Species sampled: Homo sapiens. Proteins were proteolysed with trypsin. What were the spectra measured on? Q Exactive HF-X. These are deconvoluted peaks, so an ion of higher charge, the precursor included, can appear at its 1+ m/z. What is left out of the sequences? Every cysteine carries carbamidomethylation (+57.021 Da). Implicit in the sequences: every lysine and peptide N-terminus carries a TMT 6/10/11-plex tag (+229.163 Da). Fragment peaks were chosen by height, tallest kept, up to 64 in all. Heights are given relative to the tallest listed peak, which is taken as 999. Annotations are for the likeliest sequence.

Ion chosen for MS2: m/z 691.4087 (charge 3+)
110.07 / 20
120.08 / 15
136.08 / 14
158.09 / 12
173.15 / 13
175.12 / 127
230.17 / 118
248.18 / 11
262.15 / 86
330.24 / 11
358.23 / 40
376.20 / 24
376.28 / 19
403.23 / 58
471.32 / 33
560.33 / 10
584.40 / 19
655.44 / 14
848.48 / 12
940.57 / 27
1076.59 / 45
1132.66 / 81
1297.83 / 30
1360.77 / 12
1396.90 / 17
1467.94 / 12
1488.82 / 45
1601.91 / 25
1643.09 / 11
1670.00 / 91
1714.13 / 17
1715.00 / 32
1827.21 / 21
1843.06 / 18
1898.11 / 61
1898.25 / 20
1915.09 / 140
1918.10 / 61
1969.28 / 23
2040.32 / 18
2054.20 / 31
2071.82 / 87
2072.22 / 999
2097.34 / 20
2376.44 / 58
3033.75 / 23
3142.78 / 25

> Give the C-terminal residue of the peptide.
Arginine [R].

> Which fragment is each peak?
- y1 +R, 175.12
- y3 +LD, 403.23
- y8, 1132.66
- y10 +LD, 1360.77
- y12 +AG, 1488.82
- y13 +L, 1601.91
- y14 +L, 1715.00
- b1 +Q, 358.23
- b2 +L, 471.32
- b3 +L, 584.40
- b4 +A, 655.44
- b7 +GLD, 940.57
- b8 +K, 1297.83
- b9 +V, 1396.90
- b10 +A, 1467.94
- b12 +SD, 1670.00
- b14 +LD, 1898.11
- y1-NH3, 158.09
- a1, 330.24
- prec, 2072.22
- intact tag, 230.17

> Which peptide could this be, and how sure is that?
QLLAGLDKVASDLDR
Posterior probability: 0.99

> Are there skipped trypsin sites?
1: after K8.

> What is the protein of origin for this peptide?
Periplakin (PPL, O60437), residues 506 to 520.